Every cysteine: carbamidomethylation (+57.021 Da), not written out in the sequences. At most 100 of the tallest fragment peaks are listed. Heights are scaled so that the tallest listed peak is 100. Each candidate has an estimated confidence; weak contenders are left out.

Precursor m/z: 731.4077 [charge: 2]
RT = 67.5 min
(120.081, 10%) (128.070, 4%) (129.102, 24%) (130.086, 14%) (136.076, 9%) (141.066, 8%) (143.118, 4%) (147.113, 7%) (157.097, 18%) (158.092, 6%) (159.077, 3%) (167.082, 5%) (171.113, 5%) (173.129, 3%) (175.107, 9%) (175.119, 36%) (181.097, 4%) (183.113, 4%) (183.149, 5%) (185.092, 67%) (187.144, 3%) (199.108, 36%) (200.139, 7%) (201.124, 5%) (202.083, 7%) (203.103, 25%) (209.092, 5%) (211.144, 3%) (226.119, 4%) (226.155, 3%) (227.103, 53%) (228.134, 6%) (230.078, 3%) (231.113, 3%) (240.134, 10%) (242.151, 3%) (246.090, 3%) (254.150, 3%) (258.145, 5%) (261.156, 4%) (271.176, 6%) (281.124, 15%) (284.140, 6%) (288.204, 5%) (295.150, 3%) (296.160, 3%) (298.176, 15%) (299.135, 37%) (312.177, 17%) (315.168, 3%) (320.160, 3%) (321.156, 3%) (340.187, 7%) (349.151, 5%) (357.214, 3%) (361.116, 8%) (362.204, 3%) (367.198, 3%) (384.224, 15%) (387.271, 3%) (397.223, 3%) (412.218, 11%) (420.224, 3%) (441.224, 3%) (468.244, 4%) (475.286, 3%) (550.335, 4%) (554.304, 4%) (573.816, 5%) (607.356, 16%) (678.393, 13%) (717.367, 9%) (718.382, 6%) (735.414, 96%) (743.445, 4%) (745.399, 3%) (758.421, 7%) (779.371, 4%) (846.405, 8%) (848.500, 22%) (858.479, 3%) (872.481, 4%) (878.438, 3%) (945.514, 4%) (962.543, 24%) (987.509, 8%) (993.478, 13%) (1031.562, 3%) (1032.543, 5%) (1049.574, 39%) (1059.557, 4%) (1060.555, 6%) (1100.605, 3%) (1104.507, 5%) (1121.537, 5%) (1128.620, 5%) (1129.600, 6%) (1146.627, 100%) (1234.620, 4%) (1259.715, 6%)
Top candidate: TTLPSNIGAGYVLR (secure, 99%)
Mods: none; Chemical formula: C65H108N18O20; Theoretical neutral mass: 1460.7987 Da; Matched intensity: 60%; Bonds covered: 12 of 13; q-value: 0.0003; Protein match: Alanine--tRNA ligase (alaS, P61708); Position in protein: 299-312; Species: Treponema denticola
Peak labels: y_1 +R (175.119), y_2 +L (288.204), y_3 +V (387.271), y_4 +Y (550.335), y_5 +G (607.356), y_6 +A (678.393), y_7 +G (735.414), y_8 +I (848.500), y_9 +N (962.543), y_10 +S (1049.574), y_11 +P (1146.627), y_11(2+) (573.816), y_12 +L (1259.715), b_2 +TT (203.103), y_1-NH3 (158.092), y_2-NH3 (271.176), y_7-NH3 (718.382), y_9-NH3 (945.514), y_10-H2O (1031.562), y_10-NH3 (1032.543), y_11-H2O (1128.620), y_11-NH3 (1129.600), b_2-H2O (185.092), b_3-H2O (298.176), a_2 (175.107), int IG-CO (143.118), int IG (171.113), int LP-CO (183.149), int NI-CO (200.139), int SN (202.083), int LP (211.144), int NI (228.134), int IGA (242.151), int PSN-H2O (281.124), int PSN (299.135), int SNI (315.168), int GYV (320.160), int GAGY (349.151), int LPSN (412.218), immonium Y (136.076)

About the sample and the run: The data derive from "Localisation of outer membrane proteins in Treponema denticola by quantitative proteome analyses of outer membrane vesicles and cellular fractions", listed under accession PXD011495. This sample is of Treponema denticola ATCC 35405 origin. Label-free proteomics of Treponema denticola outer membrane vesicles and cellular fractions to localise outer membrane proteins and lipoproteins. Whole cell samples are compared with other fractions across replicates. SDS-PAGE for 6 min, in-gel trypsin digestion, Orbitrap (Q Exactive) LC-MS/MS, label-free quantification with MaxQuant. The sample was digested using trypsin. MS used: Q Exactive.